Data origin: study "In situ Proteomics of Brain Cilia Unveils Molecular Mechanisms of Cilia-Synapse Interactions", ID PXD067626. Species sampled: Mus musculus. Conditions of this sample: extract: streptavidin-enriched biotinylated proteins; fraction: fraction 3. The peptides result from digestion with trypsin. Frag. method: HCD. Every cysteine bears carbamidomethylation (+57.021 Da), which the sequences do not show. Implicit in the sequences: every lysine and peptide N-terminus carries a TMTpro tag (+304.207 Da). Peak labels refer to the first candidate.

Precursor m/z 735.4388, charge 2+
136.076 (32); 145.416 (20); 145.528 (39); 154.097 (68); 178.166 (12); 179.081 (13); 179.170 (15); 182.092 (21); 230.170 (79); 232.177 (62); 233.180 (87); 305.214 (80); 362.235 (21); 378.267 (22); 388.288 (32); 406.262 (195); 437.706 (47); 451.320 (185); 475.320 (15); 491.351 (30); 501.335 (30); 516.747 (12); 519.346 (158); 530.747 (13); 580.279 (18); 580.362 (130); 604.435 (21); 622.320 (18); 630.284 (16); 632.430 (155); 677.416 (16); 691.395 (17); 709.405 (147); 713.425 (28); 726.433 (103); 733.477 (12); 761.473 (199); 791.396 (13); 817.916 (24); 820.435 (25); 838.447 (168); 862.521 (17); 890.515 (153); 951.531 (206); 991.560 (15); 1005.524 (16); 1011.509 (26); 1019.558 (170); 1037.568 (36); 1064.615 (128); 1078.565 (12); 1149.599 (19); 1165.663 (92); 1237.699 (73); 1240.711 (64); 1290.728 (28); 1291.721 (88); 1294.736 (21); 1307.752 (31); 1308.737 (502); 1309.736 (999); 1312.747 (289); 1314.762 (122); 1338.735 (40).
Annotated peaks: 305.214: tag ion; 378.267: a1; 406.262: b1; 451.320: y1; 491.351: a2; 501.335: b2-H2O; 519.346: b2; 580.362: y2; 604.435: a3; 632.430: b3; 691.395: y3-H2O; 709.405: y3; 726.433: parent-H2O++; 733.477: a4; 761.473: b4; 820.435: y4-H2O; 838.447: y4; 862.521: a5; 890.515: b5; 951.531: y5; 991.560: a6; 1019.558: b6; 1064.615: y6
Match: TILEEEK - 0.98
Formula: C53[13C]14H114N10[15N]4O21
Precursor mass error: -0.2 ppm
Matched intensity: 43%
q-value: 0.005
Termini: one end was not made by the enzyme